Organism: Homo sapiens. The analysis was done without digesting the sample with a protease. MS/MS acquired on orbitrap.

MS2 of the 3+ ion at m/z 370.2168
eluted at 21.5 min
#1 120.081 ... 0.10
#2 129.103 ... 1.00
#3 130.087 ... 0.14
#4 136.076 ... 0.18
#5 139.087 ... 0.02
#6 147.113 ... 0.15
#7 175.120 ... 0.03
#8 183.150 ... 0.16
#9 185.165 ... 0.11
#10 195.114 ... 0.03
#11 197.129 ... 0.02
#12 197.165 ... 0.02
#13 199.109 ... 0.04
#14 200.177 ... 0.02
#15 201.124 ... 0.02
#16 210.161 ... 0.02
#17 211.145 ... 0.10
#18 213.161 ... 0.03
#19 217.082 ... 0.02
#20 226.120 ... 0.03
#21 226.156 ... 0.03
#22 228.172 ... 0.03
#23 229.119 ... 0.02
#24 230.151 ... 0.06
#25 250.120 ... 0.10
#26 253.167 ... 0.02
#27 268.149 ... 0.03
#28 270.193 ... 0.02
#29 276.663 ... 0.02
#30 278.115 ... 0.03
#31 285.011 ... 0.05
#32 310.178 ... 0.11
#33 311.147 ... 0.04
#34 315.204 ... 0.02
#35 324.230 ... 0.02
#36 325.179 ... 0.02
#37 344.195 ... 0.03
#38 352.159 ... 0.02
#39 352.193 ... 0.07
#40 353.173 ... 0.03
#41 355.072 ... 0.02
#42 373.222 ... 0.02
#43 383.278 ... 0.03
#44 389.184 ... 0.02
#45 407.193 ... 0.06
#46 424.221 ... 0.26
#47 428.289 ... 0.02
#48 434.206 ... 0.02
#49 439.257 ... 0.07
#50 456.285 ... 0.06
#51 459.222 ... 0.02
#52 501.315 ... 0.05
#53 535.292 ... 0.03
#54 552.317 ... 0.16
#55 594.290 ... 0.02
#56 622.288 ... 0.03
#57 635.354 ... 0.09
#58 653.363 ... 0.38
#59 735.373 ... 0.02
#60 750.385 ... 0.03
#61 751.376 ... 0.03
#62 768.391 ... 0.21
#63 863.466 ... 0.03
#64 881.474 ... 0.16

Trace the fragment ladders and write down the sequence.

Taking the precursor at m/z 370.2168 with its charge of 3+, we get a neutral mass of 1107.629 Da.

y ladder, starting at 19.018 for water plus a proton, read from the C-terminus:
y1 147.113: +128.095 = K
y2 310.178: +163.065 = Y
y3 424.221: +114.043 = N
y4 552.317: +128.096 = K
y5 653.363: +101.046 = T
y6 768.391: +115.028 = D
y7 881.474: +113.083 = L/I
Whole peptide (MH+) minus the last y ion: 227.16 = a gap, perhaps K + V

b ladder, starting at 1.007 for a proton, read from the N-terminus:
b2 228.172: +227.165 = a gap, perhaps K + V
b4 456.285: +228.113 = a gap, perhaps D + L/I, or E + V, or M + P

Putting the steps together: <gap 227.165>LDTKNYK. This is not a full sequence. L = Leu or Ile.

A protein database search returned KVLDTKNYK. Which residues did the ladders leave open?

Gap 227.165 -> KV (227.163)
Whole peptide: calculated 1107.629 Da, measured 1107.629.

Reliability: very strong, 99%
Ions assigned: 147.113 is y1; 310.178 is y2; 424.221 is y3; 552.317 is y4; 276.663 is y4++; 653.363 is y5; 768.391 is y6; 881.474 is y7; 228.172 is b2; 456.285 is b4; 129.103 is y1-H2O; 130.087 is y1-NH3; 407.193 is y3-NH3; 535.292 is y4-NH3; 268.149 is y4-NH3++; 635.354 is y5-H2O; 750.385 is y6-H2O; 863.466 is y7-H2O; 210.161 is b2-H2O; 211.145 is b2-NH3; 324.230 is b3-NH3; 439.257 is b4-NH3; 200.177 is a2; 428.289 is a4; 185.165 is int. VL-CO; 201.124 is int. LD-CO; 213.161 is int. VL; 217.082 is int. DT; 229.119 is int. LD; 230.151 is int. TK; 250.120 is int. NY-CO; 278.115 is int. NY; 344.195 is int. TKN; 459.222 is int. DTKN; 136.076 is immonium Y